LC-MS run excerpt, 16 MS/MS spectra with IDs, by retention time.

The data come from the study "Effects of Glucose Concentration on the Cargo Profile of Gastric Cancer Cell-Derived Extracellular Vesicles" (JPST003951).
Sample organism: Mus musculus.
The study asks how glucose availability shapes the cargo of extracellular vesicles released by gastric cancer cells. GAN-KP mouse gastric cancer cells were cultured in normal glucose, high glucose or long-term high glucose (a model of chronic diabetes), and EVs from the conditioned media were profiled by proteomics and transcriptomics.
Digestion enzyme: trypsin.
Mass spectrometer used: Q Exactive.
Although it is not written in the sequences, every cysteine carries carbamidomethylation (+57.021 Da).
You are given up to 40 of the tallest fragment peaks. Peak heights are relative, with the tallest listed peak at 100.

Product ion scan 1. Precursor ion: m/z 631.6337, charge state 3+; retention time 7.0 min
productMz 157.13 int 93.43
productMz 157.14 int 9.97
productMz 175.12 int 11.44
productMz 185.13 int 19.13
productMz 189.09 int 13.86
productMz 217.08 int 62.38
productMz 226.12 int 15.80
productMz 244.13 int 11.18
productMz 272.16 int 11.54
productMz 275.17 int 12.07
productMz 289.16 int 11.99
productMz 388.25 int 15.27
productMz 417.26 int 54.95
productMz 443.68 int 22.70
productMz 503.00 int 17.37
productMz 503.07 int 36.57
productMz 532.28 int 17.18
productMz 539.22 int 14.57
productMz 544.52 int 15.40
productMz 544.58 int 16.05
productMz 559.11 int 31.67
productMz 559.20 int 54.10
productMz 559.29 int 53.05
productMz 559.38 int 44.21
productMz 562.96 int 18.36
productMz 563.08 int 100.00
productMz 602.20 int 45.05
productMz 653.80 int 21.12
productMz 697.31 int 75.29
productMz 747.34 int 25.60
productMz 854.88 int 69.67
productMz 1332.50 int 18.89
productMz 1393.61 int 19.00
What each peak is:
157.13	a2+
185.13	b2+
226.12	VSG-H2O internal
244.13	VSG internal
272.16	b3+
417.26	y3+
532.28	y4+
653.80	y11++
697.31	y12++
854.88	y15++
1393.61	y12+
Best hit: ALSEVSGEDSEEKDNRK
Estimated confidence: high, 90%
Formula: C75H125N23O34 | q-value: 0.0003

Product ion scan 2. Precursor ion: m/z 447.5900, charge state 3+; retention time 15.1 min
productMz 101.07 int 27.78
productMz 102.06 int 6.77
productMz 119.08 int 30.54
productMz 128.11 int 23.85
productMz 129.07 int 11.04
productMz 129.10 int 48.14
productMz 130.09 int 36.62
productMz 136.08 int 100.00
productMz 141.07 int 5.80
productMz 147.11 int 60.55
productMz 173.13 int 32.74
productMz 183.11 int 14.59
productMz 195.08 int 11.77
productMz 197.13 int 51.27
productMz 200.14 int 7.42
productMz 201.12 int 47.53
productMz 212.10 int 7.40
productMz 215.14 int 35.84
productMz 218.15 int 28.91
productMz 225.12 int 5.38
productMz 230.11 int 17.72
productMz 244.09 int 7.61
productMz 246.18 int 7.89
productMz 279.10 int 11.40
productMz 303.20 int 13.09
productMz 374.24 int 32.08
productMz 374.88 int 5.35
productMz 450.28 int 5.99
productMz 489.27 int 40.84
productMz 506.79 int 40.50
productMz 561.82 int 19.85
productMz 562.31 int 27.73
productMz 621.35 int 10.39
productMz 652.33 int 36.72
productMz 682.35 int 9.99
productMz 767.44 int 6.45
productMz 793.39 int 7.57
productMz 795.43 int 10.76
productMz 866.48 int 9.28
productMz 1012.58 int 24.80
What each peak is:
101.07	immonium Q
102.06	immonium E
129.10	y1-H2O+
130.09	y1-NH3+
147.11	y1+
173.13	a2+
183.11	b2-H2O+
200.14	y2-H2O+
201.12	b2+
218.15	y2+
506.79	y9++
561.82	y10-H2O++
562.31	b10++
621.35	y11++
682.35	PLDREA internal
1012.58	y9+
Best hit: VTQPLDREAIAK
Estimated confidence: high, 90%
Formula: C58H101N17O19 | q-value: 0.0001

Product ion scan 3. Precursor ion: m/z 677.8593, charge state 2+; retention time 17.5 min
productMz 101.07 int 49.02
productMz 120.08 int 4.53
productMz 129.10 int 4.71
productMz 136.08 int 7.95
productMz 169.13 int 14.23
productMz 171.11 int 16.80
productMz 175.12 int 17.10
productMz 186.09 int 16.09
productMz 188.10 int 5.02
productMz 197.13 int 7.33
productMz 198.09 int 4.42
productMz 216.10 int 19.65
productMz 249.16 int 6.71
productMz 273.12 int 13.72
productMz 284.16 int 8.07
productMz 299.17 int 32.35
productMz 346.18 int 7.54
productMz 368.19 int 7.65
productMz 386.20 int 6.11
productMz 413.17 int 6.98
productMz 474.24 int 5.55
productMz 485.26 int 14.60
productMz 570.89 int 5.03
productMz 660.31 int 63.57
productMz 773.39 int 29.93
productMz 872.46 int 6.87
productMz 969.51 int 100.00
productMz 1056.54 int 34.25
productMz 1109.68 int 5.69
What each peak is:
101.07	immonium Q
169.13	PV-CO internal
171.11	b2+
175.12	y1+
186.09	GQ internal
188.10	QS-CO internal
197.13	PV internal
198.09	QS-H2O internal
216.10	QS internal
273.12	GQS internal
284.16	SPV internal
299.17	b3+
346.18	y3+
368.19	b4-H2O+
386.20	b4+
474.24	y4+
485.26	y9++
660.31	y6+
773.39	y7+
872.46	y8+
969.51	y9+
1056.54	y10+
Best hit: LGQSPVLGEQGNR
Estimated confidence: very high, 99%
Formula: C56H95N19O20 | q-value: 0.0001

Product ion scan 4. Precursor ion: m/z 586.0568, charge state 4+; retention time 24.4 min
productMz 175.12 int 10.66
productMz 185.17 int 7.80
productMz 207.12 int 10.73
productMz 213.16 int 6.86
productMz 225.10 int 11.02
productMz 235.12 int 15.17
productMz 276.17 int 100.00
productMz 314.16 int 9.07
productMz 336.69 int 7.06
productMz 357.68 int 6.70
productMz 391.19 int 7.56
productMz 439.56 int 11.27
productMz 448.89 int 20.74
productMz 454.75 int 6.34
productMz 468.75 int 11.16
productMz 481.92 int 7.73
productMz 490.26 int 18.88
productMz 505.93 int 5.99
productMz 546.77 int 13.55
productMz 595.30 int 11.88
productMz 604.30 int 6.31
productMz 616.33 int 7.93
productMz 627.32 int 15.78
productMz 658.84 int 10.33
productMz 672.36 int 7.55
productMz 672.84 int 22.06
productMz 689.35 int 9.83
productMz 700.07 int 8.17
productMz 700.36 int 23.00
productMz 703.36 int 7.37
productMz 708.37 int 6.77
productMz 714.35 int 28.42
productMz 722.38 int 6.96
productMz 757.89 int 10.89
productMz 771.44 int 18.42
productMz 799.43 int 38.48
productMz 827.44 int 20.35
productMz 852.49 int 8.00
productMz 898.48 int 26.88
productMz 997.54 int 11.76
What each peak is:
175.12	y1+
185.17	LV-CO internal
207.12	PH-CO internal
213.16	LV internal
225.10	HS internal
235.12	PH internal
276.17	y2+
314.16	y5++
357.68	y6++
391.19	y3+
448.89	b12+++
468.75	b8++
481.92	b13+++
490.26	y4+
546.77	b10-H2O++
595.30	b11-H2O++
604.30	b11++
616.33	y11++
627.32	y5+
672.36	a6+
672.84	b12++
689.35	b19+++
700.36	b6+
703.36	y13++
714.35	y6+
722.38	b13++
757.89	b14++
771.44	a7+
799.43	b7+
827.44	y7+
898.48	y8+
997.54	y9+
Best hit: LDRDSLVHSSPHVALSHVDTR
Estimated confidence: very high, 99%
Formula: C99H161N33O33 | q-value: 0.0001

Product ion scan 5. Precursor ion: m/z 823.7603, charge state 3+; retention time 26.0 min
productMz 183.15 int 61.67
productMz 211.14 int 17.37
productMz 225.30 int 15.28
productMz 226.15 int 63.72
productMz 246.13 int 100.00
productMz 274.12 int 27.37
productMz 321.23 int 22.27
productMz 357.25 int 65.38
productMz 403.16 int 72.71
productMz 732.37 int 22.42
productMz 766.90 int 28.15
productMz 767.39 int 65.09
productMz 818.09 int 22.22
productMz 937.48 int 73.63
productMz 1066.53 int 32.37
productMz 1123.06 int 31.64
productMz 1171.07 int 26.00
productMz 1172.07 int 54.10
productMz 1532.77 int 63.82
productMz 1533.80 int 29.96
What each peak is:
183.15	PI-CO internal
211.14	PI internal
226.15	b2+
321.23	b3-H2O+
357.25	y3+
732.37	y6+
766.90	y13++
937.48	b8+
1171.07	y20++
1532.77	y13+
Best hit: KPIYNPSHPKEEGFLSQCPIK
Estimated confidence: high, 90%
Formula: C112H173N29O32S | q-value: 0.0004

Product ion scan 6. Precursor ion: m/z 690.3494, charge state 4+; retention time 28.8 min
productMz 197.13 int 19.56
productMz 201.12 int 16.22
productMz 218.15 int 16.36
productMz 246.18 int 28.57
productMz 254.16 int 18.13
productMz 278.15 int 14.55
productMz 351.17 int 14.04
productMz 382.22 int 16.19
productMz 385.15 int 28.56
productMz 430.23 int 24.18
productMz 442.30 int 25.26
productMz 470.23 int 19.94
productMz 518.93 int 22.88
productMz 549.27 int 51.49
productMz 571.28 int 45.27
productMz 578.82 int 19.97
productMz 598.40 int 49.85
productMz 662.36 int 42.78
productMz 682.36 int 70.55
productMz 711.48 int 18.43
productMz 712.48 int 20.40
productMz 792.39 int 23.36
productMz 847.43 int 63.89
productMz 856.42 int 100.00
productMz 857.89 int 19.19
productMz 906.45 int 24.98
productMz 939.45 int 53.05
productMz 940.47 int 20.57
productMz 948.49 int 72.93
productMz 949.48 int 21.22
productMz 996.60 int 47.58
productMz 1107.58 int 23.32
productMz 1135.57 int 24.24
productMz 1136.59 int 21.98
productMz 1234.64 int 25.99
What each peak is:
254.16	b2+
278.15	y2+
382.22	b3+
549.27	y5+
571.28	b16+++
662.36	y6+
847.43	y8+
856.42	b16++
948.49	y9+
949.48	b9-H2O+
Best hit: RPQPSGSKEDKDGSLEVTGQLGDVMK
Estimated confidence: high, 90%
Formula: C114H192N34O43S | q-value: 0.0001

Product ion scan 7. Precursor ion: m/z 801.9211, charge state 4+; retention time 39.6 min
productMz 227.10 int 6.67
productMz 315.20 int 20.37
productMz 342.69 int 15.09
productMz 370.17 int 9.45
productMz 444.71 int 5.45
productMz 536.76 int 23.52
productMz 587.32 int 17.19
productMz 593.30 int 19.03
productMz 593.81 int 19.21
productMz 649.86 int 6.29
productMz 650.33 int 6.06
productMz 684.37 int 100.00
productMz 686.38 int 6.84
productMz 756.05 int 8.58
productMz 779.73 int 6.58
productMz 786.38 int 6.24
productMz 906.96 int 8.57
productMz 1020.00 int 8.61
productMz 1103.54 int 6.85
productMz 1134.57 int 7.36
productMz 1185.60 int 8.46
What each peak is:
227.10	PE internal
315.20	y3+
342.69	y7++
370.17	PSAN internal
444.71	b7++
536.76	b9++
587.32	y6+
593.30	b10++
593.81	b10++ isotope
684.37	y7+
756.05	b19+++
779.73	b20+++
906.96	b15++
1020.00	b17++
1185.60	b10+
Best hit: YQSHRDTIALLCKPEPELNAAIPSANPAK
Estimated confidence: high, 90%
Formula: C140H226N40O44S | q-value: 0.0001

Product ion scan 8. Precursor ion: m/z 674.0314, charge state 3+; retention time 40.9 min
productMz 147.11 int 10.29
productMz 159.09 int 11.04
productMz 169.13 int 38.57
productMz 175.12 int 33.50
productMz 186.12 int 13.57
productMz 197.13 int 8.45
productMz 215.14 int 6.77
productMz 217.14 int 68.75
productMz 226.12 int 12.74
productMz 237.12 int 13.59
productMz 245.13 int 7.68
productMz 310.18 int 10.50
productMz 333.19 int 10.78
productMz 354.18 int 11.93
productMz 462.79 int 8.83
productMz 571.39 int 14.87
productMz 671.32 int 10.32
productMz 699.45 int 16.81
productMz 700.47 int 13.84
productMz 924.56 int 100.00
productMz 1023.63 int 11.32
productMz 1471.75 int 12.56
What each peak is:
169.13	VP-CO internal
175.12	y1+
197.13	VP internal
217.14	a2+
226.12	PQ internal
245.13	b2+
354.18	PQQ internal
462.79	y8++
571.39	y5+
699.45	y6+
924.56	y8+
1023.63	y9+
Best hit: IMESFKNM[Oxidation]VPQQALVIR
Estimated confidence: high, 85%
Formula: C89H150N24O25S2 | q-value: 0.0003

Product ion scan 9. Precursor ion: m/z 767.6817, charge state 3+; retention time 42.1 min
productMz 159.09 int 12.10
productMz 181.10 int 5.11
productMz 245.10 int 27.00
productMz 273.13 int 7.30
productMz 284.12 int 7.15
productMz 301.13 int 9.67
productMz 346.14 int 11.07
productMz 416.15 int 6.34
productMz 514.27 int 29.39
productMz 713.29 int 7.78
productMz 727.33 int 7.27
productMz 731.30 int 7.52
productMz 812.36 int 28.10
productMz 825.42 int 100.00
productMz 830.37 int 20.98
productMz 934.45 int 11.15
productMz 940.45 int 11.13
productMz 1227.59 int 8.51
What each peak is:
159.09	immonium W
245.10	PM[Oxidation] internal
273.13	a2+
301.13	b2+
346.14	PM[Oxidation]T internal
416.15	b3+
514.27	y4+
713.29	b6-H2O+
727.33	y12-H2O++
731.30	b6+
812.36	b7-H2O+
825.42	y7+
830.37	b7+
940.45	y8+
1227.59	y10+
Best hit: HYDLDSVPM[Oxidation]TWDPVDQNPR
Estimated confidence: high, 90%
Formula: C100H145N27O34S | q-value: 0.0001

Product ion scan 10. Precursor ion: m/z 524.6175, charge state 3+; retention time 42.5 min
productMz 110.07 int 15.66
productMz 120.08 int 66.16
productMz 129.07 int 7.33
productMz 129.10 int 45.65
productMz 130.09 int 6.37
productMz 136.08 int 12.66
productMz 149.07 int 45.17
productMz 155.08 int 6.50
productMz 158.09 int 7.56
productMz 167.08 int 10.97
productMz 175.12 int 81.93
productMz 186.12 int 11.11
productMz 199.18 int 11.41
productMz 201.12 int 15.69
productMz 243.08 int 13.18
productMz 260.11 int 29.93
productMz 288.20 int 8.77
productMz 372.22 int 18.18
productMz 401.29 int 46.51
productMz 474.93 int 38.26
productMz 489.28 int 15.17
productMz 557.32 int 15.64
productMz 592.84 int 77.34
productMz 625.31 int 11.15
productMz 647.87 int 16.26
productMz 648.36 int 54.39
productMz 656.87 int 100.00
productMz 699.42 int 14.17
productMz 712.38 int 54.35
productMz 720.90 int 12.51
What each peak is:
158.09	y1-NH3+
175.12	y1+
243.08	b2-NH3+
260.11	b2+
288.20	y2+
401.29	y3+
557.32	y9++
592.84	y10++
647.87	y11-H2O++
648.36	y11-NH3++
656.87	y11++
712.38	y12-NH3++
720.90	y12++
Best hit: MQQAEQALRDILR
Estimated confidence: very high, 99%
Formula: C65H114N22O21S | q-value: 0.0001

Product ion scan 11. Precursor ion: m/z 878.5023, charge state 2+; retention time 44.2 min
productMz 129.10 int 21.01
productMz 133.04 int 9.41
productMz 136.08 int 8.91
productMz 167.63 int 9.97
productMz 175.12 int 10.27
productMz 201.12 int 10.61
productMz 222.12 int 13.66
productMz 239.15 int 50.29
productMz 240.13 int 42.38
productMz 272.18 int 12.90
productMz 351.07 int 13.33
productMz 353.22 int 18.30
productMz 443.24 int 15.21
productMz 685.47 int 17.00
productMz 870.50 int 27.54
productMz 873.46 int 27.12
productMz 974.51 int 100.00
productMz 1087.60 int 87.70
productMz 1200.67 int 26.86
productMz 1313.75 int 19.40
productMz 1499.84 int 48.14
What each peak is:
175.12	y1+
201.12	IS internal
239.15	b2-H2O+
240.13	b2-NH3+
443.24	b3+
873.46	y8+
974.51	y9+
1087.60	y10+
1200.67	y11+
1313.75	y12+
1499.84	y13+
Best hit: QKWLLLTGISAQQNR
Estimated confidence: very high, 99%
Formula: C78H130N24O22 | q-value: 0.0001

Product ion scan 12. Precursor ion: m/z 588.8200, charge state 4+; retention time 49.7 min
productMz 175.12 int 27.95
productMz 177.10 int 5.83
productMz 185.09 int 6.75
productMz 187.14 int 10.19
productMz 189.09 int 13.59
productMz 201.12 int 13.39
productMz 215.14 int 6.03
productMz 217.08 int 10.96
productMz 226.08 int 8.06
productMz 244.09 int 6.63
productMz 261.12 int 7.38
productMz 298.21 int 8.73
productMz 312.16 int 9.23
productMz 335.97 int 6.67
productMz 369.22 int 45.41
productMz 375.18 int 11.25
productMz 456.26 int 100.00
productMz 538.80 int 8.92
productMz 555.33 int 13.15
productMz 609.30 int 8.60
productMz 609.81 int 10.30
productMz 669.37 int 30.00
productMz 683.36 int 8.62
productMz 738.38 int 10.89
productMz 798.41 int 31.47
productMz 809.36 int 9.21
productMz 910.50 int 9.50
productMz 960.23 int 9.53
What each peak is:
175.12	y1+
185.09	SP internal
187.14	TL-CO internal
189.09	a2+
215.14	TL internal
217.08	b2+
226.08	EN-H2O internal
244.09	EN internal
312.16	b3-H2O+
369.22	y3+
456.26	y4+
555.33	y5+
669.37	y6+
798.41	y7+
Best hit: DTLTSRPAQGVITTLENVSPPR
Estimated confidence: high, 90%
Formula: C100H170N30O35 | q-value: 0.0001

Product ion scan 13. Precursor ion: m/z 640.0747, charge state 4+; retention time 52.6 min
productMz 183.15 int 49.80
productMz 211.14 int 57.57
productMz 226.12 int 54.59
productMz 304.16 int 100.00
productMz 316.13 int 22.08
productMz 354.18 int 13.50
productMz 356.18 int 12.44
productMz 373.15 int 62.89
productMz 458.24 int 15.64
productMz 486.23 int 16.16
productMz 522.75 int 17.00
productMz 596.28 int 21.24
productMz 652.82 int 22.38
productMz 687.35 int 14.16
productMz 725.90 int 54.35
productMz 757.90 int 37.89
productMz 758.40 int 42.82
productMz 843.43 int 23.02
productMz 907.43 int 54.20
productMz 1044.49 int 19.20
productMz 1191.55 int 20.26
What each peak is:
183.15	LP-CO internal
211.14	LP internal
226.12	PQ internal
304.16	y2+
316.13	b2+
354.18	PQQ internal
373.15	b3+
458.24	a4+
486.23	b4+
522.75	y9++
596.28	y10++
652.82	y11++
687.35	y6-CH4SO+
725.90	y13-CH4SO++
757.90	y13++
758.40	y13++ isotope
843.43	y8-CH4SO+
907.43	y8+
1044.49	y9+
1191.55	y10+
Best hit: WEGLPQQGFPIIFHGVM[Oxidation]GKDER
Estimated confidence: high, 90%
Formula: C117H173N31O32S | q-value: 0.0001

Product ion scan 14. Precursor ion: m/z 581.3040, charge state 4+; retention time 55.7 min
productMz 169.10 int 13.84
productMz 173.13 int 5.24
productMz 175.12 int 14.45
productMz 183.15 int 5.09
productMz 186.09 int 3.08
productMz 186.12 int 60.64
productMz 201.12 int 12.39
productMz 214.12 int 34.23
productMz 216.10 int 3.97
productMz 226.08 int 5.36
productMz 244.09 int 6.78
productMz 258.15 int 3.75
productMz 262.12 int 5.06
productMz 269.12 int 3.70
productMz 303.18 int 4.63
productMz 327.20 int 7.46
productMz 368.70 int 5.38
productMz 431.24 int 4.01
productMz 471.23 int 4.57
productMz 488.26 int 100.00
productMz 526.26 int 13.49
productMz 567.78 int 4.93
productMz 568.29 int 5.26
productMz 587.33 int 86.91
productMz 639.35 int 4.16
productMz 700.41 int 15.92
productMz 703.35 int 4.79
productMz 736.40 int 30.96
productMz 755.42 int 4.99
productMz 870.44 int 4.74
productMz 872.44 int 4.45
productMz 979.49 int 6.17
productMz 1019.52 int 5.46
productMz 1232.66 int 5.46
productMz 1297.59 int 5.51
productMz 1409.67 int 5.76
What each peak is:
173.13	LS-CO internal
175.12	y1+
186.09	GQ internal
186.12	a2+
201.12	LS internal
214.12	b2+
216.10	NE-CO internal
226.08	NE-H2O internal
244.09	NE internal
262.12	FN internal
303.18	y2+
327.20	b3+
431.24	y3+
471.23	y4-NH3+
488.26	y4+
587.33	y5+
700.41	y6+
703.35	y12-H2O++
Best hit: NVLSLTDRGEFFNELVGQQR
Estimated confidence: high, 90%
Formula: C101H160N30O33 | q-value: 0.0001

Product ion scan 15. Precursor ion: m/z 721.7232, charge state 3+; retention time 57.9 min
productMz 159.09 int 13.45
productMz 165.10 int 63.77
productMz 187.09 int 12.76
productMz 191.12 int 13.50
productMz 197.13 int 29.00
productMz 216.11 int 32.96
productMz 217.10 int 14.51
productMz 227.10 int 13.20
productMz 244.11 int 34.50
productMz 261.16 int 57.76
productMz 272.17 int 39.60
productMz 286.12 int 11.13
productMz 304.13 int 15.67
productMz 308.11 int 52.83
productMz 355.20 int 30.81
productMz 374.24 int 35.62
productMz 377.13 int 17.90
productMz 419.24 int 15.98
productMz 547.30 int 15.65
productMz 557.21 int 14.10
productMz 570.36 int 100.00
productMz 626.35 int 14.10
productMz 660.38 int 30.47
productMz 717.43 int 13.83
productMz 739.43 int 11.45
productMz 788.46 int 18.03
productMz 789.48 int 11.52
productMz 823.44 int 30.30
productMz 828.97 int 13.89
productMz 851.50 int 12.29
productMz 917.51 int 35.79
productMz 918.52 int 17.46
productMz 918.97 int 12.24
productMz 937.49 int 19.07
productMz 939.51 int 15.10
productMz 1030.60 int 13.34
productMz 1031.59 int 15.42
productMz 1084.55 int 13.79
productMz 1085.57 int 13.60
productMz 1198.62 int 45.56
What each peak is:
261.16	y3+
308.11	b2+
355.20	PEK internal
374.24	y4+
377.13	b3-H2O+
570.36	y6+
626.35	PEKGTL internal
717.43	y7+
788.46	y8+
917.51	y9+
1030.60	y10+
1031.59	y10+ isotope
Best hit: FCSLPEKGTLIEAFPVLGGK
Estimated confidence: high, 90%
Formula: C100H159N23O28S | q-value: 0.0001

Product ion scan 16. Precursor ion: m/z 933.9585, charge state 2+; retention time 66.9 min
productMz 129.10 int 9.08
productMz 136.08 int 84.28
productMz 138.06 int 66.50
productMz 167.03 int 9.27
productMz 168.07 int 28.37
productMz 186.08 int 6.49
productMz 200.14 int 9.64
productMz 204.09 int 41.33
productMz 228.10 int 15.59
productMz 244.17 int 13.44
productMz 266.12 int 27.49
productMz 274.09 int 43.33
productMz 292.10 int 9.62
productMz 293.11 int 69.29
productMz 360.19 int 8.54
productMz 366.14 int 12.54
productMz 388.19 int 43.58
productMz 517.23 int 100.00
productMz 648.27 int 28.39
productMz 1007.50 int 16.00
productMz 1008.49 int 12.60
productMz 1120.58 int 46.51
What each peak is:
129.10	y1-H2O+
136.08	immonium Y
244.17	y2+
266.12	HQ internal
293.11	YE internal
360.19	a3+
388.19	b3+
517.23	b4+
648.27	b5+
1007.50	y8+
1120.58	y9+
Best hit: [Gln->pyro-Glu]-QLYEMVLTYSFHQPK
Estimated confidence: high, 90%
Formula: C88H127N19O24S | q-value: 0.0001